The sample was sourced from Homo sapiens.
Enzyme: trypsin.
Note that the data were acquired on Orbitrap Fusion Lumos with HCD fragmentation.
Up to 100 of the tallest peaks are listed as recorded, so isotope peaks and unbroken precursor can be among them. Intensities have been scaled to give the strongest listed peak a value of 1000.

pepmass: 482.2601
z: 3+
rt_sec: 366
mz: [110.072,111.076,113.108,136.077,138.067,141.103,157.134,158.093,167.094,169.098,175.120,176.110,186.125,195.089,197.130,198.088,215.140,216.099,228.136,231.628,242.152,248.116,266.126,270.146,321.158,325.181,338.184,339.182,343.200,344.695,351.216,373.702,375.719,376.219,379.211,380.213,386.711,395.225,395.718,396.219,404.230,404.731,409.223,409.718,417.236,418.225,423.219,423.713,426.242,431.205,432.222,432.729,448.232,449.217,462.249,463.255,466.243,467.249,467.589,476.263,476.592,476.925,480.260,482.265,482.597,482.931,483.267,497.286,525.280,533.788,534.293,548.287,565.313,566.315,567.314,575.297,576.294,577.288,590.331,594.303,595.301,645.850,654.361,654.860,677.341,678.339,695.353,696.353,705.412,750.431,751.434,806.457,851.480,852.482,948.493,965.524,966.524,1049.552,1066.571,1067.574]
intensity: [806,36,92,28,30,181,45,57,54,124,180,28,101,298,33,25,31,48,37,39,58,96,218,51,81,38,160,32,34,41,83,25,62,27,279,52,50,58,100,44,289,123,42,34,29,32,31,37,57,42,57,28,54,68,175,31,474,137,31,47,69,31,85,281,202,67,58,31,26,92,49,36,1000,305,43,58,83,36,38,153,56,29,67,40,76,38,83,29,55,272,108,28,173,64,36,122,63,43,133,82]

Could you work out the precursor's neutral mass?
1443.758 Da, which is the difference m/z − 1.00728 multiplied by 3.

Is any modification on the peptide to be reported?
The answer is yes: carbamidomethylation on K8.

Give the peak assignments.
175.120 = y1 +R; 338.184 = y2 +Y; 466.243 = y3 +Q; 565.313 = y4 +V; 750.431 = y5 +K(cam); 375.719 = y5^2; 851.480 = y6 +T; 426.242 = y6^2; 965.524 = y7 +N; 1066.571 = y8 +T; 533.788 = y8^2; 590.331 = y9^2 +I; 654.361 = y11^2 +GA; 195.089 = b2 +HG; 266.126 = b3 +A; 379.211 = b4 +I; 480.260 = b5 +T; 594.303 = b6 +N; 695.353 = b7 +T; 158.093 = y1-NH3; 321.158 = y2-NH3; 448.232 = y3-H2O; 449.217 = y3-NH3; 548.287 = y4-NH3; 417.236 = y6-H2O^2; 948.493 = y7-NH3; 1049.552 = y8-NH3; 525.280 = y8-NH3^2; 645.850 = y11-NH3^2; 248.116 = b3-H2O; 462.249 = b5-H2O; 231.628 = b5-H2O^2; 576.294 = b6-H2O; 677.341 = b7-H2O; 432.222 = b8-NH3^2; 167.094 = a2; 351.216 = a4; 476.263 = parent-H2O^3; 476.592 = parent-NH3^3; 482.265 = parent^3; 197.130 = int(IT-H2O); 198.088 = int(TN-H2O); 215.140 = int(IT); 216.099 = int(TN); 228.136 = int(VQ); 242.152 = int(GAI); 343.200 = int(GAIT); 110.072 = imm H; 136.077 = imm Y; 111.076 = imm H 13C; 376.219 = y5^2 13C; 380.213 = b4 13C; 463.255 = b5-H2O 13C; 467.249 = y3 13C; 476.925 = parent-NH3^3 13C; 482.597 = parent^3 13C; 482.931 = parent^3 13C2; 483.267 = parent^3 13C3; 534.293 = y8^2 13C; 566.315 = y4 13C; 567.314 = y4 13C2; 595.301 = b6 13C; 654.860 = y11^2 13C; 678.339 = b7-H2O 13C; 696.353 = b7 13C; 751.434 = y5 13C; 852.482 = y6 13C; 966.524 = y7 13C; 1067.574 = y8 13C

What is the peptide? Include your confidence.
#1 HGAITNTK(cam)VQYR, highly likely, 90%

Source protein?
B-cell lymphoma 6 protein (BCL6, P41182), residues 681 to 692.